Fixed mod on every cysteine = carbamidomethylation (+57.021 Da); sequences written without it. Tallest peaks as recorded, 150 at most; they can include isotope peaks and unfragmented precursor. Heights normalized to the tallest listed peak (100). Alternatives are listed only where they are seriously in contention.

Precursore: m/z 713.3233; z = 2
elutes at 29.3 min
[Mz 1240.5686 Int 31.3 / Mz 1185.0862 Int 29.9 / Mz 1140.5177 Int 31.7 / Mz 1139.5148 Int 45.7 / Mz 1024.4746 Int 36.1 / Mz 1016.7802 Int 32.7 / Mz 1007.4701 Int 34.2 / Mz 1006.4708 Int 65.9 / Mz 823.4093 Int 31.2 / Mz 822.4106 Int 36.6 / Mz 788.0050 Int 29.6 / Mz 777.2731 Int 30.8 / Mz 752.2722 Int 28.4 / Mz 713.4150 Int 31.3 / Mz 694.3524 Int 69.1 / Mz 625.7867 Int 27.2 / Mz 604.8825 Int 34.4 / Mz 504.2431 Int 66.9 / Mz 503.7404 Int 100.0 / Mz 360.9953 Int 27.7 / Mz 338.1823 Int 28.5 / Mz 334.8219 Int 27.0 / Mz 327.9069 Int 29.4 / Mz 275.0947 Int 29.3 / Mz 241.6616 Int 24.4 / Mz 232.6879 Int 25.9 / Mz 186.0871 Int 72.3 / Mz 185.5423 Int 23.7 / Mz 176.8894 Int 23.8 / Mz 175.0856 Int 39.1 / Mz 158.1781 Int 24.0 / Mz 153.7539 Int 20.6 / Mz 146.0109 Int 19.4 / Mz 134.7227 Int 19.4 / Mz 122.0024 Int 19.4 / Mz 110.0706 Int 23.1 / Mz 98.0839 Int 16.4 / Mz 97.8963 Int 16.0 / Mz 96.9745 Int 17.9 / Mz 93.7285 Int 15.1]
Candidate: ANTDW[+15.9949]QNEIYR
Estimated confidence: leaning
Measured neutral mass: 1424.632 Da
Fragment ions: 338.18 y2, 694.35 y5, 822.41 y6, 1139.51 y8, 1240.57 y9, 186.09 b2, 1006.47 y7-18, 503.74 y7-18^2, 504.24 y7-18^2+i, 823.41 y6+i, 1007.47 y7-18+i, 1140.52 y8+i

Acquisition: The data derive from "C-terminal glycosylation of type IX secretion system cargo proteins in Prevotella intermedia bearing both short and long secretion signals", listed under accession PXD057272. The sample analysed here came from Prevotella intermedia ATCC 25611 = DSM 20706. The proteins underwent trypsin digestion. MS used: Orbitrap Fusion Lumos.